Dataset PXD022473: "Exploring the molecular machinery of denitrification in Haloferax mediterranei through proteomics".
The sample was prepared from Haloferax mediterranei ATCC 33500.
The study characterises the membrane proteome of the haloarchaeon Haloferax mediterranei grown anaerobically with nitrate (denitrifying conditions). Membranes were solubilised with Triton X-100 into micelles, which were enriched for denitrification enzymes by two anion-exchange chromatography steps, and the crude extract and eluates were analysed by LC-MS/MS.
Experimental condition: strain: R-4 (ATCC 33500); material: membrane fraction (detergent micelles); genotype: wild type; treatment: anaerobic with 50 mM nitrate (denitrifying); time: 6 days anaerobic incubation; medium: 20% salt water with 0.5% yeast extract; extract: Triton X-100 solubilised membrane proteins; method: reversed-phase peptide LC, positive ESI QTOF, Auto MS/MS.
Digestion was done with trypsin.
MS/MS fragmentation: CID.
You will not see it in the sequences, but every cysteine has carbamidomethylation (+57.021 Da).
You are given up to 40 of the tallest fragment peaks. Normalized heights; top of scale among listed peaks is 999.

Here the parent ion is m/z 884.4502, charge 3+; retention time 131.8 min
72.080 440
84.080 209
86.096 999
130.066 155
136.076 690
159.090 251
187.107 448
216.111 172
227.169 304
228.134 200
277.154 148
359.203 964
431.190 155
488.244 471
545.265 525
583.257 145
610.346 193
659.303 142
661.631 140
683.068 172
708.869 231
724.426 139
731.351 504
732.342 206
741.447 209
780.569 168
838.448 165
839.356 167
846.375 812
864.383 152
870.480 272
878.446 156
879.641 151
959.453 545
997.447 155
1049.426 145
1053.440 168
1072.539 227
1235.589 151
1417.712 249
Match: SVVQTLLEQGFDVYLIDWGEPSR
Probability: 99%
Modified residues: none; Calculated mass: 2650.3279 Da; Precursor error: +0.3 ppm; Share of listed intensity explained: 66%; Backbone bonds with an ion: 10 of 22; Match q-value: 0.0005; Taxon: Haloferax mediterranei; Neutral mass: 2650.329 Da; Order not fixed by the main ion series: S1-V2, V3-L7, E8-V13, P21-R23
Explained peaks: 86.096 = imm L/I | 359.203 = y3+ | 846.375 = y7+ | 136.076 = imm Y | 959.453 = y8+ | 545.265 = y5+ | 731.351 = y6+ | 488.244 = y4+ | 187.107 = b2+ | 72.080 = imm V | 159.090 = imm W | 1072.539 = y9+ | 741.447 = b7+ | 228.134 = int(VQ) | 878.446 = prec-H2O+++ | 1235.589 = y10+ | 277.154 = int(YL) | 724.426 = b7-NH3+